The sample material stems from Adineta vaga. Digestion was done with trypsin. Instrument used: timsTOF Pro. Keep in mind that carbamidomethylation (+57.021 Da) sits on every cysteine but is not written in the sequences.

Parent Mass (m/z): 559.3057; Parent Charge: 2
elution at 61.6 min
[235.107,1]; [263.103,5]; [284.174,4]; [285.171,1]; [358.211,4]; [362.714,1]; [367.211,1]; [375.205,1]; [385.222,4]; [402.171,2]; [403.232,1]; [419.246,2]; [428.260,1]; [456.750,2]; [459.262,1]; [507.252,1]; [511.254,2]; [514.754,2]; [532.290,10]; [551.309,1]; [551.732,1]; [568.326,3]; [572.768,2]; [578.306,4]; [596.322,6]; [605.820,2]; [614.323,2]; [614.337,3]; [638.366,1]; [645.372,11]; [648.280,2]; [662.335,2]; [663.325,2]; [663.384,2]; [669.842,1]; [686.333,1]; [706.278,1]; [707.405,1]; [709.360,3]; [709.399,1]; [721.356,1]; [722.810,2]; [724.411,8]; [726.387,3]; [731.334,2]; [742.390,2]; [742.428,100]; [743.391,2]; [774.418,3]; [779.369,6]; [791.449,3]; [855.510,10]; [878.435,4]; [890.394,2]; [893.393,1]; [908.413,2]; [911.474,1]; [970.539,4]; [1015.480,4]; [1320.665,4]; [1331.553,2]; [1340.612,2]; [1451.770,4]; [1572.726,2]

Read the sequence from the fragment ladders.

A neutral mass of 1116.597 Da follows from the precursor at m/z 559.3057 with charge 2+.

Reading from the C-terminal end, the y series starts at water plus a proton (19.018):
y2 284.174: +265.156 = a gap (could be H + K, in either order)
y3 385.222: +101.048 = T
y4 532.290: +147.068 = F
y5 645.372: +113.082 = L/I
y6 742.428: +97.056 = P
y7 855.510: +113.082 = L/I
y8 970.539: +115.029 = D
Delta mass, final y ion to intact peptide (MH+): 147.07 = F

Together the steps give FDLPLFT{265.156}, with each open stretch written as its mass. Leu and Ile weigh the same, so both are written L.

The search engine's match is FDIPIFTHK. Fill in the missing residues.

265.156: HK, 265.154 by calculation
Peptide mass: 1116.597 Da (calculated).

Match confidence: 99%
Interpreted peaks:
  284.174 y2 +HK
  385.222 y3 +T
  532.290 y4 +F
  645.372 y5 +I
  742.428 y6 +P
  855.510 y7 +I
  428.260 y7(2+)
  970.539 y8 +D
  263.103 b2 +FD
  367.211 y3-H2O
  724.411 y6-H2O
  362.714 y6-H2O(2+)
  235.107 a2
  358.211 internal PIF
  459.262 internal PIFT
  596.322 internal PIFTH